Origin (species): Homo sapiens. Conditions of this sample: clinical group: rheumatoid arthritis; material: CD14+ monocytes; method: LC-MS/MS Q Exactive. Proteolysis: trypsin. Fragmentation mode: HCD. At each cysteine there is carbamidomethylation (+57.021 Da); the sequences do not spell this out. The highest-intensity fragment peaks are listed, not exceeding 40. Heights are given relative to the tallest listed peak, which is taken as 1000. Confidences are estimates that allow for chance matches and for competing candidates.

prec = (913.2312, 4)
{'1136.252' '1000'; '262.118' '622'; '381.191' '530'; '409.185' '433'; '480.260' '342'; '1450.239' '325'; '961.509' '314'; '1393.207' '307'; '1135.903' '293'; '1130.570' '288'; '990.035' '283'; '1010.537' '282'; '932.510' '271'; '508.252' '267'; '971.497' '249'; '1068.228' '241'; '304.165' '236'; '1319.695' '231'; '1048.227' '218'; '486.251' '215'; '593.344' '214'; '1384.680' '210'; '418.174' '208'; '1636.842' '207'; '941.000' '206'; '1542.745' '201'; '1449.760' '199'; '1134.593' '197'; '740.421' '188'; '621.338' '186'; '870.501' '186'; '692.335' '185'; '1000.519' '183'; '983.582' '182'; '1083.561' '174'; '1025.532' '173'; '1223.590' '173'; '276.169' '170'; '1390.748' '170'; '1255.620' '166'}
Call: GFGFVLFKESESVDKVMDQKEHKLNGKVIDPK with an M+1 precursor (85%)
PTMs: none
Formula: C165H262N42O49S
Intensity explained: 42%
From protein: Heterogeneous nuclear ribonucleoprotein D0 (HNRNPD, Q14103)
Organism: Homo sapiens
Precursor neutral mass: 3648.896 Da (M+1 peak)
Order taken from the database: G1-G3, F7-E9, S10-D14, V16-K23, N25-D30, P31-K32
Peak annotations: b(3) at 262.118 | internal GFV at 304.165 | a(4) at 381.191 | b(4) at 409.185 | a(5) at 480.260 | b(5) at 508.252 | a(6) at 593.344 | b(6) at 621.338 | y(8) at 870.501 | y(9) at 983.582 | y(17)++ at 990.035 | b(9) at 1025.532 | b(30)+++ at 1135.903 | b(11)-H2O at 1223.590 | b(14) at 1542.745 | b(29)-H2O++ at 1636.842